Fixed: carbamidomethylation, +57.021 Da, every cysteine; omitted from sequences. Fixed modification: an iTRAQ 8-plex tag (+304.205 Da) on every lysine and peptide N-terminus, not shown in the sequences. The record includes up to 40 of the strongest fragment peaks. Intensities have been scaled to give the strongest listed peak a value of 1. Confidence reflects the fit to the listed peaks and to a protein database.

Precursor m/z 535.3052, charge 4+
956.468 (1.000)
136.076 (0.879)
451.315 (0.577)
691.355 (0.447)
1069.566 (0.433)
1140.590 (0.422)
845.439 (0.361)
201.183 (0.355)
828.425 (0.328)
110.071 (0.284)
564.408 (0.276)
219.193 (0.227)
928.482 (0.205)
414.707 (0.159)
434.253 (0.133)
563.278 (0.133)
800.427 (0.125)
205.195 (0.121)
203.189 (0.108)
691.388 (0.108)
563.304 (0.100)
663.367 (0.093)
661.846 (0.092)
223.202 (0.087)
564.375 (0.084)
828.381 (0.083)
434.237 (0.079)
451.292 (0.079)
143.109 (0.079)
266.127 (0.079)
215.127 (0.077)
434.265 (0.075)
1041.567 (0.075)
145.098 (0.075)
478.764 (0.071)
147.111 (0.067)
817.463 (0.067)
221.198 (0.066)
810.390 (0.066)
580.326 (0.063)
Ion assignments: 451.315 -> y1 +K | 564.408 -> y2 +L | 434.253 -> b1 +E | 563.304 -> b2 +E | 691.355 -> b3 +Q | 828.425 -> b4 +H | 414.707 -> b4++ | 956.468 -> b5 +Q | 1069.566 -> b6 +L | 1140.590 -> b7 +A | 810.390 -> b4-H2O | 661.846 -> b9-H2O++ | 663.367 -> a3 | 928.482 -> a5 | 1041.567 -> a6 | 110.071 -> imm(H) | 136.076 -> imm(Y)
Best match: EEQHQLAVTAYLK
ID confidence: very strong
Precursor error: -3.5 ppm | Backbone bonds with an ion: 9 of 12 | Protein match: Eukaryotic translation initiation factor 3 subunit A (EIF3A, A0ABI7WQT7) | Protein's organism: Felis catus

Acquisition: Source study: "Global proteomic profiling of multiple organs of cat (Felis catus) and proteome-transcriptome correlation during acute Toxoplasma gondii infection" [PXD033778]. Sample from Felis catus. Sample details: time: 7 days post-infection. Digestion of the proteins employed trypsin. Which instrument? TripleTOF 5600.